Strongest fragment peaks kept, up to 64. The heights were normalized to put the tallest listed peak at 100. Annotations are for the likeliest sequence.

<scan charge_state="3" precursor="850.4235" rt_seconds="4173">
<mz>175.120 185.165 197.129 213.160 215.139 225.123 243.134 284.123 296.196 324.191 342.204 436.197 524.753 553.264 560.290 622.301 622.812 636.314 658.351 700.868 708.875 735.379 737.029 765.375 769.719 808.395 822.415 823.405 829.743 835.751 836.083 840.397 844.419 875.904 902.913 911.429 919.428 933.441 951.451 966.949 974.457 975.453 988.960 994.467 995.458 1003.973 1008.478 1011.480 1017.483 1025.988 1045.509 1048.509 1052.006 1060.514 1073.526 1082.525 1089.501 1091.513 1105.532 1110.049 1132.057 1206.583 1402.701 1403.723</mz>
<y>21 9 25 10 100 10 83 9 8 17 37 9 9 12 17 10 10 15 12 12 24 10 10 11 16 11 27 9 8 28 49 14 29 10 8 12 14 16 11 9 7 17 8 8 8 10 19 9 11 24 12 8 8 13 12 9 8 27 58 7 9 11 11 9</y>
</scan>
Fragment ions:
ion	m/z
y1	175.120
y3	436.197
y5	636.314
y6	735.379
y7	822.415
y8	951.451
y9	1008.478
y10	1105.532
y10²⁺	553.264
y11	1206.583
b10	1060.514
y8-H2O	933.441
y13-H2O²⁺	700.868
p-H2O³⁺	844.419
int PGE	284.123
Call: DIVM(+15.99)TQTAPSALVTPGESVSISC(+71.04)R
Posterior probability: 0.40
Also possible: another sequence or form (prob. 0.60)
Observed mass: 2548.249 Da

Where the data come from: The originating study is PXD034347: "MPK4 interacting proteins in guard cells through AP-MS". Source species: Arabidopsis thaliana. Protein cleavage by trypsin. The instrument was Q Exactive, and the fragmentation method was HCD.